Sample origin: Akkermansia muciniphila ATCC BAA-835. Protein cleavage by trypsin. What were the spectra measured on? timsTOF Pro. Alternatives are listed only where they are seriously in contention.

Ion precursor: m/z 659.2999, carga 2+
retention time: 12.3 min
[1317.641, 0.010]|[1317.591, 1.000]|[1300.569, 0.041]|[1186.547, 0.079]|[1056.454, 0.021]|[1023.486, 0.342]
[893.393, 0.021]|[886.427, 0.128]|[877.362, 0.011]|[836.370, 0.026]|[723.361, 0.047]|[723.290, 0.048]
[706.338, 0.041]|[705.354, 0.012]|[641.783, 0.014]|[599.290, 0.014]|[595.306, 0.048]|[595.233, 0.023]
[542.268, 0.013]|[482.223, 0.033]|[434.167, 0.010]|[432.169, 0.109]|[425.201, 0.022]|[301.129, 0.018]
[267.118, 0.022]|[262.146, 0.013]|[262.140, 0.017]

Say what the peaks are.
1317.591 [prec]; 1023.486 [y8]; 886.427 [y7]; 432.169 [b3]; 1186.547 [y9]; 595.306 [y5]; 723.290 [b5]; 723.361 [y6]; 706.338 [y6-NH3]; 482.223 [y4]; 836.370 [b6]; 595.233 [b4]; 425.201 [y3]; 267.118 [a2]; 1056.454 [b8]; 893.393 [b7]; 301.129 [int(YH)]; 262.140 [y2]; 542.268 [int(HYQL)]; 705.354 [y6-H2O]

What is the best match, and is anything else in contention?
MYHYQLGYDK
Estimated confidence: 99%

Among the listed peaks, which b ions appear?
b3, b4, b5, b6, b7 and b8.

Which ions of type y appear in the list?
y2, y3, y4, y5, y6, y7, y8 and y9.